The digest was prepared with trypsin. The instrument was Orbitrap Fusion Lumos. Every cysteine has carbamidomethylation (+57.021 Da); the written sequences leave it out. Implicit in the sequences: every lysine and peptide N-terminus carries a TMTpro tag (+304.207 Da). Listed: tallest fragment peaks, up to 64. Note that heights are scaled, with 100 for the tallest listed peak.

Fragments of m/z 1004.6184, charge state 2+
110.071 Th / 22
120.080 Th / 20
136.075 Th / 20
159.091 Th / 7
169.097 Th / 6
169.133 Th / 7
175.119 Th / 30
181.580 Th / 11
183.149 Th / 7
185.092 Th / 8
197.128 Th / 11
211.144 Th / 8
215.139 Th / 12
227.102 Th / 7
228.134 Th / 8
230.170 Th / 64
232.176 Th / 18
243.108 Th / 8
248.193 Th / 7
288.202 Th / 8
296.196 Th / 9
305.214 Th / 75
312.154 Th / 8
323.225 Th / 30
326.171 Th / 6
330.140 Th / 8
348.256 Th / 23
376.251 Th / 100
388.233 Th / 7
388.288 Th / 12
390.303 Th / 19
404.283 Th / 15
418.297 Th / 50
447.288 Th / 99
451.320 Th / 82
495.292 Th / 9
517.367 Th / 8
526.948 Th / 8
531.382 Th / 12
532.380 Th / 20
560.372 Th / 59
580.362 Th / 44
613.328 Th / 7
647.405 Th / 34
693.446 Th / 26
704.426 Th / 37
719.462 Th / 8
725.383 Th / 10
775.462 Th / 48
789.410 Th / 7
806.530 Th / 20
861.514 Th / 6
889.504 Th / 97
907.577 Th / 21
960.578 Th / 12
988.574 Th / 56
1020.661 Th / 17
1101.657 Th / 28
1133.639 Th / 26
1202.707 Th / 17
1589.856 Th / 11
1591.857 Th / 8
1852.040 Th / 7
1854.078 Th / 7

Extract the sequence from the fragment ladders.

The precursor, m/z 1004.6184 with charge state 2+, has neutral mass 2007.222 Da.

y-ion series, C-terminus onward, starting at 19.018 (water plus a proton):
y1 451.320: +432.302 = K(+304.21)
y2 580.362: +129.042 = E
y3 693.446: +113.084 = L/I
y4 806.530: +113.084 = L/I
y5 907.577: +101.047 = T
y6 1020.661: +113.084 = L/I
Subtract the last y ion from the whole peptide (MH+): 987.57 = a gap, not read here

b-ion ladder, read starting at the N-terminus, from a single proton (1.007):
b1 376.251: +375.244 = A with the terminal +304.21
b2 447.288: +71.037 = A
b3 560.372: +113.084 = L/I
b4 647.405: +87.033 = S
b5 704.426: +57.021 = G
b6 775.462: +71.036 = A
b7 889.504: +114.042 = N
b8 988.574: +99.070 = V
b9 1101.657: +113.083 = L/I
b10 1202.707: +101.050 = T

So the match is AALSGANVLTLIEK, and its mass works out to 2007.223 Da. The masses do not tell L from I, so that choice is not read from the ladders.

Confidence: 99%
Peak identities: 376.25 [b1] | 447.29 [b2] | 889.50 [b7] | 451.32 [y1] | 305.21 [tag ion] | 560.37 [b3] | 988.57 [b8] | 775.46 [b6] | 580.36 [y2] | 704.43 [b5] | 647.41 [b4] | 1101.66 [b9] | 693.45 [y3] | 348.26 [a1] | 907.58 [y5] | 532.38 [a3] | 806.53 [y4] | 1202.71 [b10] | 1020.66 [y6] | 960.58 [a8] | 215.14 [internal LT] | 197.13 [internal LT-18] | 243.11 [internal GAN] | 330.14 [internal SGAN] | 861.51 [a7]